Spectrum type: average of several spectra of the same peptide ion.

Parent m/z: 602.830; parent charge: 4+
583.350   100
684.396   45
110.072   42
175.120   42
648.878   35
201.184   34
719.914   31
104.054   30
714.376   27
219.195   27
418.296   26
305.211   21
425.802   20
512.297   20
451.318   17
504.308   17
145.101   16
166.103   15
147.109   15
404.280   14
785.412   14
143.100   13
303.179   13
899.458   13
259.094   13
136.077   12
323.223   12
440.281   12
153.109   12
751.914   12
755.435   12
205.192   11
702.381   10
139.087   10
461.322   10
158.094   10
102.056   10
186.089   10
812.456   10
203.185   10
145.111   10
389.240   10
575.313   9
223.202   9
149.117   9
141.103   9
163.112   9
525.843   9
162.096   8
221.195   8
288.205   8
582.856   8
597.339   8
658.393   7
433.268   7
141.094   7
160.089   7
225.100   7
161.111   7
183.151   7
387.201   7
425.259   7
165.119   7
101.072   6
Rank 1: [+304.2054]-LK[+304.2054]AEDMAAANAMASHLR (confidence 0.99)
PTMs: an iTRAQ 8-plex tag on the N-terminus and an iTRAQ 8-plex tag on K2 | Theoretical neutral mass: 2407.2925 Da | Explained intensity: 45% | Cleavages seen: 14 of 16 | Organism: Escherichia coli | Order taken from the database: D5-M6, M12-A13
Explained peaks:
175.120  y1
288.205  y2
425.259  y3
512.297  y4
714.376  y6
785.412  y7
899.458  y8
418.296  b1
425.802  b2(2+)
461.322  b3(2+)
525.843  b4(2+)
648.878  b6(2+)
684.396  b7(2+)
719.914  b8(2+)
755.435  b9(2+)
812.456  b10(2+)
158.094  y1-17
186.089  int AN
225.100  int SH
102.056  E immonium
104.054  M immonium
110.072  H immonium
305.211  tag ion

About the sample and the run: organism=Escherichia coli. Precursor fragmentation: HCD.